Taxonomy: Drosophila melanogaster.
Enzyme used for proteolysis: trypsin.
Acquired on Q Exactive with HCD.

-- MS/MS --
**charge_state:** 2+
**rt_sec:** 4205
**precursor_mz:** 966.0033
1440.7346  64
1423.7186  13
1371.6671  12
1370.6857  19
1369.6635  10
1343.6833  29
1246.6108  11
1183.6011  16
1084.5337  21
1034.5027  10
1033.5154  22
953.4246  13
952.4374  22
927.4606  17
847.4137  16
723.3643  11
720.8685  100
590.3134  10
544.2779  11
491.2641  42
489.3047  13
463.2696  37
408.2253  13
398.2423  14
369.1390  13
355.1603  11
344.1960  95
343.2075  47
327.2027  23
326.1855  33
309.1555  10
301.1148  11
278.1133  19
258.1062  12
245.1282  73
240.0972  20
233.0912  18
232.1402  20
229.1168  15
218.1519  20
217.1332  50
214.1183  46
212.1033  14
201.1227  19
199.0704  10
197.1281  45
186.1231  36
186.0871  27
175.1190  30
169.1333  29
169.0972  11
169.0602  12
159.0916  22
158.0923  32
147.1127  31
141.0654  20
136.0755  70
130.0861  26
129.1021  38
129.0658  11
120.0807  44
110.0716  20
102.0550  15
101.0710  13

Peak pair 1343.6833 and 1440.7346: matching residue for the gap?
Gap: 97.0513 | Match: proline (P) | Residue mass: 97.0528

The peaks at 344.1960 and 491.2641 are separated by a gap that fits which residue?
For a gap of 147.0681, the match is phenylalanine (F), with residue mass 147.0684.

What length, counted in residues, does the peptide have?
It contains 18 residues.

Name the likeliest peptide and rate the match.
FPVFPPNVSVENDASLAK (prob. 99%)

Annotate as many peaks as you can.
  147.1127 y1
  218.1519 y2
  489.3047 y5
  847.4137 y8
  1033.5154 y10
  1343.6833 y13
  1440.7346 y14
  720.8685 y14^2
  245.1282 b2
  344.1960 b3
  491.2641 b4
  129.1021 y1-H2O
  130.0861 y1-NH3
  201.1227 y2-NH3
  326.1855 b3-H2O
  217.1332 a2
  463.2696 a4
  169.1333 internal-PV-CO
  186.1231 internal-NV-CO
  197.1281 internal-PV
  212.1033 internal-PN
  214.1183 internal-NV
  229.1168 internal-VE
  301.1148 internal-NDA
  309.1555 internal-PPN
  408.2253 internal-PPNV
  102.0550 E immonium
  120.0807 F immonium